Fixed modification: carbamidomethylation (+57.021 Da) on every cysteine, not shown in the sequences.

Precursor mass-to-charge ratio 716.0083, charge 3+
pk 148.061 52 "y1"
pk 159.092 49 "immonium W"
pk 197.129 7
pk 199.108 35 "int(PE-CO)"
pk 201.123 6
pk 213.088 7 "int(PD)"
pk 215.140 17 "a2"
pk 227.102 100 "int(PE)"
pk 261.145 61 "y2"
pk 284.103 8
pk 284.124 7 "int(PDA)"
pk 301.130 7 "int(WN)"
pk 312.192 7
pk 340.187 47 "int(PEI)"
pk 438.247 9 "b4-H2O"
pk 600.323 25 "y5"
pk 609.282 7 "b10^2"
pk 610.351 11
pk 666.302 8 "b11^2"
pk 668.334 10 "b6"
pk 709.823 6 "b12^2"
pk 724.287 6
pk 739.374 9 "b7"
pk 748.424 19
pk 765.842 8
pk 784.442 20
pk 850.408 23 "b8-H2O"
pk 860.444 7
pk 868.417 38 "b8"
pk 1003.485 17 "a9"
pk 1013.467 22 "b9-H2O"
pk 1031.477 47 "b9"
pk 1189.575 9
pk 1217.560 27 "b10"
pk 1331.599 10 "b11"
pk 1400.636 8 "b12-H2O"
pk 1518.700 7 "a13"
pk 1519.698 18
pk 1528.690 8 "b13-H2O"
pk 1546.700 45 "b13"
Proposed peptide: ELGRPDAEYWNSQPEILE
How sure: 99%
Modifications: none
Formula: C95H140N24O33
Calculated monoisotopic mass: 2145.0015 Da
Intensity explained: 85%
Cleavages seen: 10 of 17
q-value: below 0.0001
Neutral mass: 2145.003 Da

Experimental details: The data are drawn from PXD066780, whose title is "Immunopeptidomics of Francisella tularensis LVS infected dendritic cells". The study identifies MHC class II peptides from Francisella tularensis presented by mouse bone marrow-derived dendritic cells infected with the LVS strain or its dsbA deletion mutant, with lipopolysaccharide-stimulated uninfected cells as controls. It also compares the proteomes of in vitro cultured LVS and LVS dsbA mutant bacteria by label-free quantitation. There was no protease digestion in this experiment. Acquired on Q Exactive.